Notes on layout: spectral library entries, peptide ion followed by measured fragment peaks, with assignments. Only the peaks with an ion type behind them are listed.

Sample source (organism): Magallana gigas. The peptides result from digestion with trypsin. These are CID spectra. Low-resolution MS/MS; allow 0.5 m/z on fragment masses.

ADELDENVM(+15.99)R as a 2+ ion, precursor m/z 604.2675
[
m=175.12;h=118 y1,
m=316.04;h=214 b3,
m=322.27;h=329 y2,
m=411.20;h=124 b4-H2O,
m=421.31;h=120 y3,
m=429.37;h=190 b4,
m=511.30;h=186 y8 2+,
m=535.35;h=446 y4,
m=544.32;h=337 b5,
m=664.39;h=452 y5,
m=673.39;h=136 b6,
m=761.50;h=141 y6-H2O,
m=779.36;h=999 y6,
m=892.43;h=347 y7
]
Confidence in the match: secure

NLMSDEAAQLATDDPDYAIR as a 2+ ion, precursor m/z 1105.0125
[
m=359.26;h=127 y3 or b3,
m=522.47;h=119 y4,
m=734.45;h=827 y6,
m=735.53;h=131 y6 M+1,
m=815.26;h=113 b8-NH3,
m=832.40;h=87 b8,
m=849.45;h=859 y7,
m=850.53;h=174 y7 M+1,
m=943.40;h=91 b9-NH3,
m=960.39;h=199 b9,
m=964.46;h=363 y8,
m=965.59;h=63 y8 M+1,
m=991.71;h=66 y18 2+,
m=1055.37;h=94 b10-H2O,
m=1056.38;h=205 b10-NH3,
m=1065.54;h=999 y9,
m=1066.51;h=264 y9 M+1,
m=1073.37;h=561 b10,
m=1074.41;h=140 b10 M+1,
m=1118.48;h=135 y10-H2O,
m=1126.51;h=122 b11-H2O,
m=1127.47;h=251 b11-NH3,
m=1136.52;h=801 y10,
m=1137.56;h=235 y10 M+1,
m=1144.42;h=407 b11,
m=1145.50;h=134 b11 M+1,
m=1227.37;h=67 b12-H2O,
m=1231.49;h=67 y11-H2O,
m=1245.46;h=206 b12,
m=1246.47;h=62 b12 M+1,
m=1249.63;h=416 y11,
m=1250.65;h=139 y11 M+1,
m=1342.43;h=117 b13-H2O,
m=1360.51;h=679 b13,
m=1361.56;h=227 b13 M+1,
m=1377.62;h=171 y12,
m=1378.68;h=80 y12 M+1,
m=1448.68;h=191 y13,
m=1449.73;h=68 y13 M+1,
m=1457.46;h=79 b14-H2O,
m=1475.48;h=478 b14,
m=1476.47;h=151 b14 M+1,
m=1519.68;h=90 y14,
m=1687.57;h=73 b16,
m=1850.62;h=287 b17 or y17,
m=1921.61;h=113 b18,
m=1922.72;h=80 b18 M+1
]
Confidence in the match: secure

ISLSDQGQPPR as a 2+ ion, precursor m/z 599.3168
[
m=175.11;h=31 y1,
m=369.32;h=999 y3,
m=370.35;h=68 y3 M+1,
m=497.41;h=46 y4,
m=499.40;h=191 y9 2+,
m=516.37;h=52 b5,
m=554.43;h=118 y5,
m=555.33;h=52 y5 M+1,
m=682.40;h=110 y6,
m=797.48;h=98 y7,
m=798.42;h=35 y7 M+1,
m=811.46;h=226 b8-H2O,
m=812.52;h=97 b8-H2O M+1,
m=829.41;h=531 b8,
m=830.46;h=87 b8 M+1,
m=884.49;h=109 y8
]
Confidence in the match: secure

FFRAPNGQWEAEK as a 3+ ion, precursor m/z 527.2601
[
m=267.15;h=103 a2,
m=331.84;h=189 y5 2+,
m=347.28;h=202 y3,
m=367.32;h=103 b6 2+,
m=386.97;h=528 b7-H2O 2+ or y6-H2O 2+,
m=395.79;h=432 y6 2+ or b7 2+,
m=451.27;h=968 b3,
m=458.30;h=66 y4-H2O,
m=459.79;h=273 b8 2+,
m=476.37;h=306 y4,
m=552.93;h=116 b9 2+,
m=617.35;h=91 b10 2+,
m=643.44;h=579 y11 2+,
m=662.40;h=999 y5,
m=663.42;h=238 y5 M+1,
m=716.85;h=176 y12 2+,
m=717.57;h=275 b12 2+,
m=772.47;h=314 b7-H2O or y6-H2O,
m=790.44;h=149 y6 or b7,
m=847.36;h=114 y7,
m=848.44;h=45 y7 M+1,
m=901.53;h=95 b8-NH3,
m=918.52;h=55 b8
]
Confidence in the match: secure